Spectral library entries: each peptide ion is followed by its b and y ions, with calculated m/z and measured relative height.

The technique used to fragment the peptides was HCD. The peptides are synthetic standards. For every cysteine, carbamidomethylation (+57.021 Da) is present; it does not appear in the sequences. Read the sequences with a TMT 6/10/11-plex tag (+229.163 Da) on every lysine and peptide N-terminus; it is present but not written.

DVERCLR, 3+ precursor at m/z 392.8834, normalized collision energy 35
175.119 58 y1 / 224.620 2 y3++ / 288.203 13 y2 / 302.671 22 y4++ / 345.197 100 b1 / 365.208 20 b4++ / 367.192 6 y5++ / 416.727 65 y6++ / 444.266 30 b2 / 445.224 15 b5++ /
448.234 24 y3 / 573.308 13 b3

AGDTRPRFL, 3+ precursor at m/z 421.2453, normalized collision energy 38
120.081 20 imm F / 132.102 4 y1 / 266.666 3 y4++ / 279.170 3 y2 / 301.207 8 b1 / 344.716 2 y5++ / 358.229 14 b2 / 365.706 6 b5++ / 395.240 58 y6++ / 435.271 3 y3 /
473.256 100 b3 / 532.324 42 y4 / 574.303 2 b4

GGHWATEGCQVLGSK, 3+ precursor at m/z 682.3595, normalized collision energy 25
334.179 3 b4++ / 369.698 7 b5++ / 376.276 13 y1 / 420.222 5 b6++ / 430.774 1 y6++ / 463.308 16 y2 / 481.272 8 b3 / 484.743 11 b7++ / 510.789 1 y7++ / 513.254 7 b8++ /
520.329 83 y3 / 593.269 16 b9++ / 633.413 77 y4 / 654.345 2 y10++ / 657.298 94 b10++ / 667.351 7 b4 / 706.833 100 b11++ / 732.482 24 y5 / 738.388 9 b5 / 763.375 32 b12++ /
782.903 2 y12++ / 791.885 8 b13++ / 835.401 2 b14++ / 839.436 4 b6 / 860.540 7 y6 / 968.479 6 b7 / 1020.571 2 y7 / 1025.500 4 b8 / 1077.592 7 y8 / 1185.531 4 b9 /
1206.635 2 y9 / 1307.683 2 y10 / 1313.589 1 b10 / 1412.658 1 b11

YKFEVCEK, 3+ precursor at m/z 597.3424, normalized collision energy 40
333.178 4 y3++ / 375.749 27 b2++ / 376.276 58 y1 / 393.234 34 b1 / 449.284 19 b3++ / 505.318 38 y2 / 513.805 100 b4++ / 563.339 21 b5++ / 643.354 18 b6++ / 665.349 79 y3 /
699.397 24 y7++ / 707.876 15 b7++ / 750.491 12 b2 / 764.417 49 y4 / 893.460 27 y5 / 897.560 7 b3 / 1026.602 26 b4 / 1040.528 35 y6 / 1125.671 8 b5 / 1285.702 3 b6 /
1414.744 3 b7

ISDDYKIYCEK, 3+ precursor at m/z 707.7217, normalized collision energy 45
343.254 36 b1 / 376.276 41 y1 / 430.286 13 b2 / 505.318 21 y2 / 545.313 47 b3 / 590.834 17 b6++ / 647.376 4 b7++ / 660.340 100 b4 / 665.349 32 y3 / 728.908 2 b8++ /
731.412 5 y7++ / 823.404 24 b5 / 828.412 41 y4 / 941.496 18 y5 / 1180.661 3 b6

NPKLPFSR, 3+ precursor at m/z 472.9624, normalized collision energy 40
175.119 81 y1 / 253.640 2 y4++ / 262.151 12 y2 / 344.213 98 b1 / 399.766 100 b3++ / 409.219 5 y3 / 441.266 4 b2 / 456.308 78 b4++ / 488.811 3 y6++ / 504.834 3 b5++ /
506.272 47 y4 / 537.337 73 y7++ / 578.368 12 b6++ / 619.356 15 y5 / 621.884 16 b7++ / 798.524 2 b3 / 911.608 1 b4 / 976.614 2 y6 / 1073.667 6 y7

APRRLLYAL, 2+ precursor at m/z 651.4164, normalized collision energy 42
132.102 25 y1 / 203.139 32 y2 / 301.207 100 b1 / 355.735 33 b4++ / 366.202 6 y3 / 412.277 16 b5++ / 468.819 22 b6++ / 501.316 18 y8++ / 550.351 33 b7++ / 554.361 18 b3 /
585.869 23 b8++ / 748.472 28 y6 / 1001.625 15 y8 / 1099.694 6 b7

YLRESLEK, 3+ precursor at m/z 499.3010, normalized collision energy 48
253.163 31 y2++ / 309.705 1 y3++ / 331.713 21 b3++ / 353.221 2 y4++ / 376.276 71 y1 / 393.234 100 b1 / 396.234 6 b4++ / 439.750 8 b5++ / 495.793 3 y6++ / 496.292 4 b6++ /
505.318 57 y2 / 506.318 47 b2 / 552.335 3 y7++ / 560.814 5 b7++ / 618.402 15 y3 / 705.434 11 y4 / 791.461 1 b4 / 834.477 10 y5 / 878.493 1 b5

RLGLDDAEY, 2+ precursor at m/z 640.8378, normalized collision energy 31
182.081 13 y1 / 311.124 2 y2 / 386.271 3 b1 / 392.748 49 b5++ / 450.261 100 b6++ / 485.780 15 b7++ / 550.301 54 b8++ / 669.461 3 b4 / 784.488 5 b5 / 899.515 17 b6 /
970.552 8 b7 / 1099.594 10 b8

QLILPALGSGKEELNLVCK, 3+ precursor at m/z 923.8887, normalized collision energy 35
358.229 57 b1 / 376.276 25 y1 / 471.313 74 b2 / 536.306 31 y2 / 584.397 95 b3 / 635.375 16 y3 / 697.481 79 b4 / 748.459 11 y4 / 768.997 8 b11++ / 794.534 3 b5 /
795.968 3 y9++ / 824.479 7 y10++ / 833.519 10 b12++ / 862.502 15 y5 / 865.571 10 b6 / 867.995 7 y11++ / 896.506 20 y12++ / 898.040 13 b13++ / 953.048 13 y13++ / 954.582 5 b14++ /
975.586 15 y6 / 978.655 8 b7 / 988.566 7 y14++ / 1011.604 13 b15++ / 1037.093 100 y15++ / 1068.146 10 b16++ / 1093.635 44 y16++ / 1104.628 10 y7 / 1117.680 7 b17++ / 1150.177 18 y17++ /
1206.719 16 y18++ / 1233.671 8 y8 / 1792.004 7 y12

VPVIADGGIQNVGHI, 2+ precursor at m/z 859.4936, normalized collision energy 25
269.161 23 y2 / 326.182 40 y3 / 329.239 100 b1 / 425.251 9 y4 / 525.360 7 b3 / 539.294 8 y5 / 638.444 9 b4 / 667.352 6 y6 / 695.378 10 y14++ / 709.481 5 b5 /
780.436 13 y7 / 793.946 79 b14++ / 824.508 27 b6 / 837.458 3 y8 / 881.529 2 b7 / 894.479 21 y9 / 938.551 3 b8 / 1009.506 3 y10 / 1051.635 9 b9 / 1080.543 5 y11 /
1179.693 5 b10 / 1193.627 2 y12 / 1293.736 5 b11 / 1389.749 31 y14 / 1392.805 12 b12 / 1449.826 8 b13

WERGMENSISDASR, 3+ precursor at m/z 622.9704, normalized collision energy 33
175.119 33 y1 / 333.188 67 y3 / 509.753 17 b6++ / 535.247 25 y5 / 610.290 17 b8++ / 666.832 8 b9++ / 735.363 8 y7 / 767.862 100 b11++ / 803.380 17 b12++ / 846.896 8 b13++ /
849.406 17 y8